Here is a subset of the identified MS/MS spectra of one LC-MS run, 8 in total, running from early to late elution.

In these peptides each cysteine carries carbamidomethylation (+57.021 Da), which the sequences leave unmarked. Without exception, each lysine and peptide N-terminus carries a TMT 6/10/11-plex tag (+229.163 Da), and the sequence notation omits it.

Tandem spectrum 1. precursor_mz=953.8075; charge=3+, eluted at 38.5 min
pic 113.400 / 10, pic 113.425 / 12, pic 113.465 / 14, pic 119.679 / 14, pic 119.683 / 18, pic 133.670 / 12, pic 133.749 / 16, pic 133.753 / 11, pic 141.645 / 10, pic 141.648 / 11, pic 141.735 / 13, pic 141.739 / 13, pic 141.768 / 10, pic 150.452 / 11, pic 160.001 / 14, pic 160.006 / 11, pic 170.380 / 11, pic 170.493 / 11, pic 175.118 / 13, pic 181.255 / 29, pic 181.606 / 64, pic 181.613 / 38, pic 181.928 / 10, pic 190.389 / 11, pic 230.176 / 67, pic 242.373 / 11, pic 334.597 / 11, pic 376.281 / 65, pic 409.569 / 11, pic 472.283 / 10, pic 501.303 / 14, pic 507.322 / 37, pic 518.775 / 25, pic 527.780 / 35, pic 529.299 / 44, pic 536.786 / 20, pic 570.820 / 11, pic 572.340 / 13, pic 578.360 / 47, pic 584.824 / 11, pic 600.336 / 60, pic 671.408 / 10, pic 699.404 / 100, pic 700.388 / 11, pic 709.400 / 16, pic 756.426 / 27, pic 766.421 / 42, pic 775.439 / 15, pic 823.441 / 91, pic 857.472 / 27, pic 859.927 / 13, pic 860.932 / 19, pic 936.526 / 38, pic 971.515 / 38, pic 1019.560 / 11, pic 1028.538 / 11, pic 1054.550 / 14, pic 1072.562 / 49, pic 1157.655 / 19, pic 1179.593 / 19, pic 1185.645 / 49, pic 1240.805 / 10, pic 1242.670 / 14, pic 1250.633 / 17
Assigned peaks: 376.28 (y1) | 501.30 (a3) | 507.32 (y2) | 529.30 (b3) | 572.34 (a4) | 578.36 (y3) | 600.34 (b4) | 671.41 (a5) | 699.40 (b5) | 709.40 (y4) | 756.43 (b6) | 766.42 (y5) | 823.44 (y6) | 857.47 (b7) | 936.53 (y7) | 971.52 (b8) | 1019.56 (y8-CH4SO) | 1054.55 (b9-H2O) | 1072.56 (b9) | 1157.66 (a10) | 1179.59 (y9-CH4SO) | 1185.65 (b10) | 1242.67 (b11) | 1250.63 (y10-CH4SO)
Suggested sequence: NGQAVGTNTIGSSEACM[+15.9949]LGGMAMK (prob. 0.99)
Chemical formula: C110[13C]8H201N31[15N]2O40S4
Precursor error: +7.2 ppm

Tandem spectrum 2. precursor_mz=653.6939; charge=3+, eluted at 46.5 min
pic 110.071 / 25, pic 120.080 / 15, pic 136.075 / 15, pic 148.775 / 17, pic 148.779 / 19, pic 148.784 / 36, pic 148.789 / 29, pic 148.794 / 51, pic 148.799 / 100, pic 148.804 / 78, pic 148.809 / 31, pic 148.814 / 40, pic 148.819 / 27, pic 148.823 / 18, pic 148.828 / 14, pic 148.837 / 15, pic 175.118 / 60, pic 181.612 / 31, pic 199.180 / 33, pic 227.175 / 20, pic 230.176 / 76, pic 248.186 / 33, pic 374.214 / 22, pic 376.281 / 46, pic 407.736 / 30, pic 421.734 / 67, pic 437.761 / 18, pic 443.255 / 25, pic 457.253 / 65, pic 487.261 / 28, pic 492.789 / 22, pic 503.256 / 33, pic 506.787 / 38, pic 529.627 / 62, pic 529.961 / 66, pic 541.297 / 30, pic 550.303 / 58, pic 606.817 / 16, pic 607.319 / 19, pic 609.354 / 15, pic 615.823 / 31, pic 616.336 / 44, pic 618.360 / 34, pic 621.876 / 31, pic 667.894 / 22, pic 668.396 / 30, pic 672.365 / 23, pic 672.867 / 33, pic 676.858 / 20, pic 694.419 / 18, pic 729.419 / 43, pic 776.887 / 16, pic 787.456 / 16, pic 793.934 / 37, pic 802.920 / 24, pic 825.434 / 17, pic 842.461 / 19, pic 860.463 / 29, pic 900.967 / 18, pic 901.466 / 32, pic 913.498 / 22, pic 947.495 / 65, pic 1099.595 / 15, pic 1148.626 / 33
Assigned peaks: 175.12 (y1) | 374.21 (y3) | 421.73 (b5 2+) | 457.25 (b6 2+) | 487.26 (int MLLE) | 503.26 (y4) | 506.79 (b7 2+) | 541.30 (b8-H2O 2+) | 550.30 (b8 2+) | 606.82 (b9-H2O 2+) | 607.32 (b9-NH3 2+) | 615.82 (b9 2+) | 616.34 (y5) | 672.37 (b10 2+) | 672.87 (b10 2+ isotope) | 729.42 (y6) | 825.43 (b5-NH3) | 842.46 (b5) | 860.46 (y7) | 913.50 (b6) | 947.50 (y8) | 1099.60 (b8)
Suggested sequence: RPETEAVSMLLEQAR (prob. 0.99)
Chemical formula: C80[13C]4H144N23[15N]O27S
Precursor error: +7.2 ppm
Source protein: Bifunctional protein PutA (putA, P09546)

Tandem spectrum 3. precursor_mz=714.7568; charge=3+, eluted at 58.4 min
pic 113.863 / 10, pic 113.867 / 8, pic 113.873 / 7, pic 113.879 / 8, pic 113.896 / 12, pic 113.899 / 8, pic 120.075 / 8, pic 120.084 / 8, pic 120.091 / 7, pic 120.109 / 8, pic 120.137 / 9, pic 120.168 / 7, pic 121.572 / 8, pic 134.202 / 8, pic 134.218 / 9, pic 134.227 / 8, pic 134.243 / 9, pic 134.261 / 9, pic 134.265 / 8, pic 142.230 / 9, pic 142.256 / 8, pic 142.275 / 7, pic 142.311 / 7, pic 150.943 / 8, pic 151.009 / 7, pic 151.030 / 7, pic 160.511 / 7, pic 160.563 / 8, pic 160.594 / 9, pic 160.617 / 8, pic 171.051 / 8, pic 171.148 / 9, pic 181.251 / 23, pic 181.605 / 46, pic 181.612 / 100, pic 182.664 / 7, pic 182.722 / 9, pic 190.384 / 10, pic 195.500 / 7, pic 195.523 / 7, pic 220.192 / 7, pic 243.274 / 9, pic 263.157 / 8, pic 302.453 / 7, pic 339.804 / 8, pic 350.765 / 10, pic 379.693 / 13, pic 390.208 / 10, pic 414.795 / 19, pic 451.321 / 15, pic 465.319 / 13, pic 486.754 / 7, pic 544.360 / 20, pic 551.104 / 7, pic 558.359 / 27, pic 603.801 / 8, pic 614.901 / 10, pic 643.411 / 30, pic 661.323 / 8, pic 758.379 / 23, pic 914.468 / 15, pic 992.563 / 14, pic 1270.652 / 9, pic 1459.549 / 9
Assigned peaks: 350.77 (b2 2+) | 379.69 (y7 2+) | 390.21 (y3) | 414.80 (b3 2+) | 465.32 (b4 2+) | 558.36 (b5 2+) | 614.90 (b6 2+) | 643.41 (b7 2+) | 661.32 (y6) | 758.38 (y7) | 914.47 (y9)
Suggested sequence: KLQTWIGVPGVDQSR (prob. 0.99)
Chemical formula: C91[13C]8H162N24[15N]2O26
Precursor error: +5.7 ppm
Source protein: Cell division protein ZapD (zapD, Q8X988)

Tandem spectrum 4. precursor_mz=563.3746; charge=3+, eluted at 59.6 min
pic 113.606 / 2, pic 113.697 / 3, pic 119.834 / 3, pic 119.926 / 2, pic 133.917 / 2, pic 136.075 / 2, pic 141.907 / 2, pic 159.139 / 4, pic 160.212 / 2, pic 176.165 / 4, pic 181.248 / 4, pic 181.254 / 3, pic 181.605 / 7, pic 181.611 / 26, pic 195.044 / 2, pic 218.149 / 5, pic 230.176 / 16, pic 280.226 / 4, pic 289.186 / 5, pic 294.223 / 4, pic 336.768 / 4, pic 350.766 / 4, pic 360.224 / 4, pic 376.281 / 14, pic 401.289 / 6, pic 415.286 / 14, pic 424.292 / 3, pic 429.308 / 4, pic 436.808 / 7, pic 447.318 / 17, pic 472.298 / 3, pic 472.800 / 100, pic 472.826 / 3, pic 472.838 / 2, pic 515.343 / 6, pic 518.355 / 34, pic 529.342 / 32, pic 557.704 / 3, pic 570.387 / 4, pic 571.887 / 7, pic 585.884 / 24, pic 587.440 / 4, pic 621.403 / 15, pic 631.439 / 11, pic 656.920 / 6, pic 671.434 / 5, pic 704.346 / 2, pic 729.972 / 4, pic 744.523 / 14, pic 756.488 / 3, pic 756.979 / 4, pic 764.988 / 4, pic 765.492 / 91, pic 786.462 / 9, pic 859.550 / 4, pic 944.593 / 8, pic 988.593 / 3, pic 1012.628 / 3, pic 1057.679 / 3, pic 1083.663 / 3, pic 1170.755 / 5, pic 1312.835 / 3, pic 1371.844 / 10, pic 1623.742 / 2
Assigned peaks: 294.22 (b1 2+) | 350.77 (b2 2+) | 376.28 (y1) | 415.29 (b3 2+) | 429.31 (y2-H2O) | 447.32 (y2) | 472.80 (b4 2+) | 518.36 (y3) | 529.34 (b5 2+) | 557.70 (prec-NH3 3+) | 585.88 (b6 2+) | 587.44 (b1) | 621.40 (b7 2+) | 631.44 (y4) | 656.92 (b8 2+) | 744.52 (y5) | 859.55 (y6) | 944.59 (b4) | 988.59 (y7) | 1057.68 (b5) | 1083.66 (y8-H2O) | 1170.76 (b6) | 1312.84 (b8)
Suggested sequence: KLEDLLAAK (prob. 0.99)
Chemical formula: C69[13C]12H141N14[15N]3O20
Precursor error: +9.9 ppm
Source protein: Transaldolase A (talA, P0A869)

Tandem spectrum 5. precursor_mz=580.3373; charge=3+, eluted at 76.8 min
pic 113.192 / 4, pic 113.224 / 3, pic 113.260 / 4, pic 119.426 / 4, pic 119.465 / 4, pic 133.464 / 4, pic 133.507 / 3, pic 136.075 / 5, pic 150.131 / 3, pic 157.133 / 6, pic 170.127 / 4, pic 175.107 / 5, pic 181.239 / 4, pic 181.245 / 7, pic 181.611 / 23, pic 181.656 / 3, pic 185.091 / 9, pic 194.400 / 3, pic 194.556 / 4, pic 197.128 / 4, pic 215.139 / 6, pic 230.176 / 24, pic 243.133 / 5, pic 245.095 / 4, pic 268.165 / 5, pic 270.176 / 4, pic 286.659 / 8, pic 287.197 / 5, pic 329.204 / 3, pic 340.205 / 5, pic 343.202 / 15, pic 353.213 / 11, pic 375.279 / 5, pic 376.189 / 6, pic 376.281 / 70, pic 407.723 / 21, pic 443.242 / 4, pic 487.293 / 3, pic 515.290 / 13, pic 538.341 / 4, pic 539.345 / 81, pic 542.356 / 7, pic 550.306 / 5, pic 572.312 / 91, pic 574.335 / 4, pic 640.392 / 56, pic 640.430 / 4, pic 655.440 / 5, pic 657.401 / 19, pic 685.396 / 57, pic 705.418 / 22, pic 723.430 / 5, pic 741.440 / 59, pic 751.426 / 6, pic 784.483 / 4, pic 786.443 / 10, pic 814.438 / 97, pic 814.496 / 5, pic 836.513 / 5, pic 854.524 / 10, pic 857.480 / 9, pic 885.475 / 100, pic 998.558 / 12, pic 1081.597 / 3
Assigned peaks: 136.08 (imm Y) | 197.13 (int LT-H2O) | 215.14 (int LT) | 270.18 (y2 2+) | 287.20 (b1) | 376.28 (y1) | 487.29 (a3) | 515.29 (b3) | 539.35 (y2) | 572.31 (b4) | 574.34 (prec-H2O 3+) | 640.39 (y3) | 657.40 (a5) | 685.40 (b5) | 723.43 (y4-H2O) | 741.44 (y4) | 786.44 (a6) | 814.44 (b6) | 836.51 (y5-H2O) | 854.52 (y5) | 857.48 (a7) | 885.48 (b7) | 998.56 (b8) | 1081.60 (b9-H2O)
Suggested sequence: GPMGLEALTTYK (prob. 0.99)
Chemical formula: C73[13C]8H133N15[15N]2O22S
Precursor error: +9.2 ppm
Source protein: Gamma-glutamyl phosphate reductase (proA, Q8X7N4)

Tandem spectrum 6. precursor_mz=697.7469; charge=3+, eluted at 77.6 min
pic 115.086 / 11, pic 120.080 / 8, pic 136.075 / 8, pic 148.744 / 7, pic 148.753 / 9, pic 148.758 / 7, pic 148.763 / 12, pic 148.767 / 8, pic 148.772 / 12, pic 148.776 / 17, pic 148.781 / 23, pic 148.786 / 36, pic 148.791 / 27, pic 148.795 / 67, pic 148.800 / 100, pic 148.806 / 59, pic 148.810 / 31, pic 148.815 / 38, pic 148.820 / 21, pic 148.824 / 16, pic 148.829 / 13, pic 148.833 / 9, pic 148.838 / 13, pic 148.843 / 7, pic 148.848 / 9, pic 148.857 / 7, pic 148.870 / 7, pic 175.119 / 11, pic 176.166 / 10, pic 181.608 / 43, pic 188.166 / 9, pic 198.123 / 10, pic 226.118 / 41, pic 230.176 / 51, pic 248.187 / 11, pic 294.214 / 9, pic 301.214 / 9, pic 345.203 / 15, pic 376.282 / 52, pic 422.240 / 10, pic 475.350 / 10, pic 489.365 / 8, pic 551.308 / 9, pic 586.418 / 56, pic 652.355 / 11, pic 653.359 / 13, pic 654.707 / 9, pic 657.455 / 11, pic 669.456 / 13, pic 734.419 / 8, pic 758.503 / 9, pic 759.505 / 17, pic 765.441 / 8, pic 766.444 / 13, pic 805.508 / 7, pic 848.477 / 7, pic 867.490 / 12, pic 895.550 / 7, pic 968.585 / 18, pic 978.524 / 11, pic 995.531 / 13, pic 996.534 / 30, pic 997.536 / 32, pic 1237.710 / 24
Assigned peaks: 136.08 (imm Y) | 301.21 (b1) | 376.28 (y1) | 489.37 (y2) | 551.31 (b3) | 586.42 (y3) | 652.36 (b4) | 657.46 (y4) | 758.50 (y5) | 765.44 (b5) | 848.48 (b6-H2O) | 995.53 (b7)
Suggested sequence: ASYTLTEPQLTAPLK (prob. 0.99)
Chemical formula: C90[13C]8H161N19[15N]2O28
Precursor error: +7.6 ppm
Source protein: D-alanyl-D-alanine carboxypeptidase DacC (dacC, P08506)

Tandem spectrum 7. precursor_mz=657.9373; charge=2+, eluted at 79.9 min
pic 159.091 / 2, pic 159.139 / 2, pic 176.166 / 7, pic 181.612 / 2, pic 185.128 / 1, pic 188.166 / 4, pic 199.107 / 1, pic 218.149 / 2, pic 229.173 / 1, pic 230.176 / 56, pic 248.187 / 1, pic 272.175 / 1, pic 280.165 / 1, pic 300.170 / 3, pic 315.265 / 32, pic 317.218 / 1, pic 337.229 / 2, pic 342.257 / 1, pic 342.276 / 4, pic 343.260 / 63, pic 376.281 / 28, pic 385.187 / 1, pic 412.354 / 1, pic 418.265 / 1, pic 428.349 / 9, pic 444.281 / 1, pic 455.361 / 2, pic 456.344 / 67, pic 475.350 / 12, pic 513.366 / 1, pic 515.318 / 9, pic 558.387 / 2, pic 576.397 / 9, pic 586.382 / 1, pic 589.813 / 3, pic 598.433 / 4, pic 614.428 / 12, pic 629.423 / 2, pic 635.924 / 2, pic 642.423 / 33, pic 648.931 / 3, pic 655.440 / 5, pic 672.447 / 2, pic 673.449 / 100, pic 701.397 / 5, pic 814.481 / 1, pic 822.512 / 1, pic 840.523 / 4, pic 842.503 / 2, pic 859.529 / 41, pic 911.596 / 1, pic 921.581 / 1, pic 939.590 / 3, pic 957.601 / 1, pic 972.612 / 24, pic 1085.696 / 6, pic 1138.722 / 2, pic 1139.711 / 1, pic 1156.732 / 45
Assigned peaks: 159.09 (imm W) | 199.11 (int PT) | 315.27 (a1) | 337.23 (y4 2+) | 343.26 (b1) | 376.28 (y1) | 428.35 (a2) | 456.34 (b2) | 475.35 (y2) | 558.39 (y3-H2O) | 576.40 (y3) | 614.43 (a3) | 642.42 (b3) | 648.93 (prec-H2O 2+) | 655.44 (y4-H2O) | 673.45 (y4) | 822.51 (b5-H2O) | 840.52 (b5) | 842.50 (y5-NH3) | 859.53 (y5) | 911.60 (a6) | 921.58 (b6-H2O) | 939.59 (b6) | 972.61 (y6)
Suggested sequence: IIWPTVK (prob. 0.99)
Chemical formula: C59[13C]8H109N11[15N]2O13
Precursor error: +9.4 ppm
Source protein: Phosphoribosylamine--glycine ligase (purD, Q8X612)

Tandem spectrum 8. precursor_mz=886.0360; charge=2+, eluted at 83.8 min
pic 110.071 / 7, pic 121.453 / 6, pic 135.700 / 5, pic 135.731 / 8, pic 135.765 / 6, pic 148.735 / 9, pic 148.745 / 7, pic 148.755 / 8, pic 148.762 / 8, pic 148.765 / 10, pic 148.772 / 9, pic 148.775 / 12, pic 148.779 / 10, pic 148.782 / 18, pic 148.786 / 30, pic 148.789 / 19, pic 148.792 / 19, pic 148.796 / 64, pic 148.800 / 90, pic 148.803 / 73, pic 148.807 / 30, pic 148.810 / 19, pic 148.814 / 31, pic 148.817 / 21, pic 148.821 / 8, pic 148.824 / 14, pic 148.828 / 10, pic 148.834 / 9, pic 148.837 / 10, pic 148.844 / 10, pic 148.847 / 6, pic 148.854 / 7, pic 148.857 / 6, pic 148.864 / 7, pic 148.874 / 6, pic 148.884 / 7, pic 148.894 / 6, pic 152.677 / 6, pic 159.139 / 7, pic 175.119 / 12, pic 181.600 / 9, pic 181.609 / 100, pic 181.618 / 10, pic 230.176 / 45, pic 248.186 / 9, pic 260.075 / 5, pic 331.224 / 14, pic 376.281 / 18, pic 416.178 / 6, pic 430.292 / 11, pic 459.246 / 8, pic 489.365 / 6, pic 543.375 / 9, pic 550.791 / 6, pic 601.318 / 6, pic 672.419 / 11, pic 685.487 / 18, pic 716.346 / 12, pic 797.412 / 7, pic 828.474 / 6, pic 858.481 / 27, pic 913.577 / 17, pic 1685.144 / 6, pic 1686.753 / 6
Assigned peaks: 331.22 (b1) | 376.28 (y1) | 430.29 (b2) | 489.37 (y2) | 543.38 (b3) | 672.42 (b4) | 685.49 (y4) | 858.48 (b6) | 913.58 (y6)
Suggested sequence: TVLEADPMPVIK (prob. 0.90)
Chemical formula: C75[13C]8H141N15[15N]2O22S
Precursor error: +11.7 ppm
Source protein: Pyridoxal phosphate phosphatase YbhA (ybhA, P21829)

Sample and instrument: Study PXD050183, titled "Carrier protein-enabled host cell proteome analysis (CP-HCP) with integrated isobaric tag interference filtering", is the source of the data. In terms of species, the sample is from Escherichia coli. Conditions of this sample: strain: DH5-alpha; material: cell lysate digest; medium: LB broth. Proteolysis was carried out with trypsin. Recorded with HCD fragmentation (instrument: Orbitrap Fusion).